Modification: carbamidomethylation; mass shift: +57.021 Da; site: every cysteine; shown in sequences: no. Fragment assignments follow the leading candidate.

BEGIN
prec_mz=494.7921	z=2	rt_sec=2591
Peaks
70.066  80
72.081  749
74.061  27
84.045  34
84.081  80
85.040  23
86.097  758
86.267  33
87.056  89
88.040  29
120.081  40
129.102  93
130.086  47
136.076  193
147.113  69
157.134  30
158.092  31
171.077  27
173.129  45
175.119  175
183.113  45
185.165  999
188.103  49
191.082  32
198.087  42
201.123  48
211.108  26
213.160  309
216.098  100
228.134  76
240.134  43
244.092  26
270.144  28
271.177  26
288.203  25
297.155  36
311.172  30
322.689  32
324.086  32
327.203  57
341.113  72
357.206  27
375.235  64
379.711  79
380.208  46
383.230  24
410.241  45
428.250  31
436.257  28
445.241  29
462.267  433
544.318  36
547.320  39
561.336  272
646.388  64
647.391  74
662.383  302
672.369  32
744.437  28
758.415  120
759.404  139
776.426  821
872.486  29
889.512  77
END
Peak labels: [(72.081, "imm(V)"), (74.061, "imm(T)"), (86.097, "imm(L/I)"), (87.056, "imm(N)"), (158.092, "y1-17"), (173.129, "int TV-28"), (175.119, "y1"), (183.113, "int TV-18"), (185.165, "a2"), (188.103, "int NT-28"), (198.087, "int NT-18"), (201.123, "int TV"), (213.160, "b2"), (216.098, "int NT"), (228.134, "int LN"), (271.177, "y2-17"), (288.203, "y2"), (322.689, "y6-18(2+)"), (327.203, "b3"), (375.235, "y3"), (379.711, "y7-18(2+)"), (410.241, "b4-18"), (428.250, "b4"), (436.257, "y8-18(2+)"), (445.241, "y4-17"), (462.267, "y4"), (561.336, "y5"), (662.383, "y6"), (758.415, "y7-18"), (759.404, "y7-17"), (776.426, "y7"), (872.486, "y8-17"), (889.512, "y8")]
Likeliest peptide: VLNTVSSIR
How sure: almost certain
Next best: -
Modifications: none; Calculated monoisotopic mass: 987.5713 Da; Precursor mass error: -1.7 ppm; Bonds covered: 8 of 8; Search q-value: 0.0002; Protein's organism: Segatella baroniae; Order taken from the database: none

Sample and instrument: The sample originates from Segatella baroniae B14. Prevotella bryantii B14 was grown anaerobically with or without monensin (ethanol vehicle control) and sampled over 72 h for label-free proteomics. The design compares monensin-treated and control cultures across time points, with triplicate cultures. The sample: strain: B14; material: cells; medium: M2-B. Digestion was done with trypsin. These are HCD spectra acquired on Q Exactive HF.